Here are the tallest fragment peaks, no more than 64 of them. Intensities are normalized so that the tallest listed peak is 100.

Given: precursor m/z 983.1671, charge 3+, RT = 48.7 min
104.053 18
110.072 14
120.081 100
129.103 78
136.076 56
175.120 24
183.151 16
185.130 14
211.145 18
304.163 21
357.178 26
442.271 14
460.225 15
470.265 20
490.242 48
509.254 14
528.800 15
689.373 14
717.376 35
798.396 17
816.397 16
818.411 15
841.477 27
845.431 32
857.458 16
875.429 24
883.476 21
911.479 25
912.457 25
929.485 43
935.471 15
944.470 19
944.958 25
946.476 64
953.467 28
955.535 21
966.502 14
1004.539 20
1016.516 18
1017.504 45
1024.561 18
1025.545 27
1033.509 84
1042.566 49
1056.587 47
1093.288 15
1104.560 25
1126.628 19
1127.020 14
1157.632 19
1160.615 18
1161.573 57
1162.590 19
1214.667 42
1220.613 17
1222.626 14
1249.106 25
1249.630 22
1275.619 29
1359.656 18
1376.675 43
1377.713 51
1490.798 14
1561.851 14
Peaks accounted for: y1 = 175.120 | y2 = 304.163 | y3 = 490.242 | y5 = 717.376 | y6 = 845.431 | y7 = 946.476 | y8 = 1033.509 | y9 = 1104.560 | y10 = 1161.573 | y11 = 1275.619 | y12 = 1376.675 | y17^2 = 953.467 | b4 = 357.178 | b5 = 470.265 | b8 = 816.397 | b9 = 929.485 | b10 = 1042.566 | y17-18^2 = 944.470 | y17-17^2 = 944.958 | b8-18 = 798.396 | b9-18 = 911.479 | b9-17 = 912.457 | b10-18 = 1024.561 | b10-17 = 1025.545 | a5 = 442.271 | internal-IP-28 = 183.151 | internal-IP = 211.145 | internal-IMNT = 460.225 | M immonium = 104.053
Suggested sequence: LDAGIMNTIIPLSTMTNGASTQNLWER
Confidence: confident, 99%
Competing matches: nothing close
Modified residues: none | Molecular formula: C126H207N35O42S2 | Calculated monoisotopic mass: 2946.4579 Da | Precursor error: +7.3 ppm | From protein: Hydrogenase, CooU subunit, putative (DVU_2290, Q729Q9) | Protein positions: 142-168 | Taxon: Nitratidesulfovibrio vulgaris | Measured neutral mass: 2946.479 Da
Apparently also in the isolation window: AGLKEGNFGAAFGNVDENMLEGFALYGTPEEVVEKVK (4+, m/z 983.25): b11 = 1016.516 | y11 = 1214.667 | b13 = 1220.613 | y14 = 1561.851

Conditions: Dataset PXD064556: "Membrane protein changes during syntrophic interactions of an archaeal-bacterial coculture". The study covers Nitratidesulfovibrio vulgaris str. Hildenborough and Methanococcus maripaludis S2. Sample details: material: whole cells; medium: CCMA medium, anaerobic, 37 °C; time: stationary phase. The peptides result from digestion with trypsin. Instrument: Orbitrap Exploris 480; fragmentation: HCD.